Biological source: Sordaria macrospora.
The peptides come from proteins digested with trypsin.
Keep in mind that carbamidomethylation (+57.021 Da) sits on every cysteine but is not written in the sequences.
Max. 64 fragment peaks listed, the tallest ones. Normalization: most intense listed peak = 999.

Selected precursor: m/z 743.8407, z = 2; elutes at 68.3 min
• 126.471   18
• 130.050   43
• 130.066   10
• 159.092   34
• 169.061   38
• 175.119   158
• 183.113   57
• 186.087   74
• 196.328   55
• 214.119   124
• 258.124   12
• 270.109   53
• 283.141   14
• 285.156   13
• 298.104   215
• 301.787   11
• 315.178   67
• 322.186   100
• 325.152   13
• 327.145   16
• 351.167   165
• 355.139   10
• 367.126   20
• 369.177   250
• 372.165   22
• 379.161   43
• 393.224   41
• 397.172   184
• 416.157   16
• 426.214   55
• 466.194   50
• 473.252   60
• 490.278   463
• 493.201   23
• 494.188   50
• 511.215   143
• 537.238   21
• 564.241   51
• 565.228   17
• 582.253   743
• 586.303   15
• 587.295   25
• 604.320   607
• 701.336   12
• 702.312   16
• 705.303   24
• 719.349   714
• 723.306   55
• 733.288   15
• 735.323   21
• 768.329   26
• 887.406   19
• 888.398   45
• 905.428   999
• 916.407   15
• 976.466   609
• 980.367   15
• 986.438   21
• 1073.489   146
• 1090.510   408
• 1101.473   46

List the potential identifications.
(-17.03)-QGEVNAWDNPAFR
Conf.: 99%

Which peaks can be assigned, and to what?
- imm W, 159.092
- b2, 169.061
- y1, 175.119
- internal NA, 186.087
- internal VN, 214.119
- internal AW, 258.124
- a3, 270.109
- internal NPA, 283.141
- internal VNA, 285.156
- b3, 298.104
- y2, 322.186
- a4, 369.177
- internal NAW, 372.165
- b4-H2O, 379.161
- y3, 393.224
- b4, 397.172
- internal WDN, 416.157
- y4-NH3, 473.252
- y4, 490.278
- b5-H2O, 493.201
- b5-NH3, 494.188
- b5, 511.215
- b6-H2O, 564.241
- b6-NH3, 565.228
- b6, 582.253
- y5-NH3, 587.295
- y5, 604.320
- y6-H2O, 701.336
- y6, 719.349
- p-NH3++, 735.323
- b7, 768.329
- y7-NH3, 888.398
- y7, 905.428
- y8, 976.466
- b9-NH3, 980.367
- y9-NH3, 1073.489
- y9, 1090.510

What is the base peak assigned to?
The m/z 905.428 peak is y7, meaning the last 7 residues (WDNPAFR), charge 1+.

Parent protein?
Isochorismatase-like domain-containing protein (SMACR_06694, A0A8S8ZKN8), residues 136 to 148.